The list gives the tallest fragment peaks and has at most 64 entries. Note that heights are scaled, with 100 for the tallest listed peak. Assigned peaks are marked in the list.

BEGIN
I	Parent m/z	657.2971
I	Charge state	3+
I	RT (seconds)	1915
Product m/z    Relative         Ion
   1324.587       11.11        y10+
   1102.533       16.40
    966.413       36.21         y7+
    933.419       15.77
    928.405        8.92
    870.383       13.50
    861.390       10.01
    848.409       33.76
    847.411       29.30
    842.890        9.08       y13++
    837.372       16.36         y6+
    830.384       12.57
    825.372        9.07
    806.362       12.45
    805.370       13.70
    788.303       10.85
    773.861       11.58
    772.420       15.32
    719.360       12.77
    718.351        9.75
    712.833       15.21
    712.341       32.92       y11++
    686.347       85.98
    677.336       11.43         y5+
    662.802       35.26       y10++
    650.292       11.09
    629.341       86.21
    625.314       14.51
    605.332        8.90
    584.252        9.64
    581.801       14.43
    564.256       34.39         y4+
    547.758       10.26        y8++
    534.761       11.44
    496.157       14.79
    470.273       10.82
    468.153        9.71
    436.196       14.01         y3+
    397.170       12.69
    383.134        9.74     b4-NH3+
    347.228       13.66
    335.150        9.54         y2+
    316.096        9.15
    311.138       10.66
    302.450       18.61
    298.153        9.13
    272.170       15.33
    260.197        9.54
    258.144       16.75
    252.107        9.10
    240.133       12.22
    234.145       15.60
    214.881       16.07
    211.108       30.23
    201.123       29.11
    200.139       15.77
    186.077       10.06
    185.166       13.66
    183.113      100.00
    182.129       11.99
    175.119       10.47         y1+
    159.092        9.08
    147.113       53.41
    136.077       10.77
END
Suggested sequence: NGNNFVTEKEC[Carbamidomethyl]LQTC[Carbamidomethyl]R
Confidence in the match: 0.99
Modified residues: carbamidomethylation on C11 and carbamidomethylation on C15; Calculated mass: 1968.8782 Da; Share of listed intensity explained: 20%; Species: Homo sapiens

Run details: The sample is from Homo sapiens. Digestion protease: trypsin. The mass spectrometer was Q Exactive HF.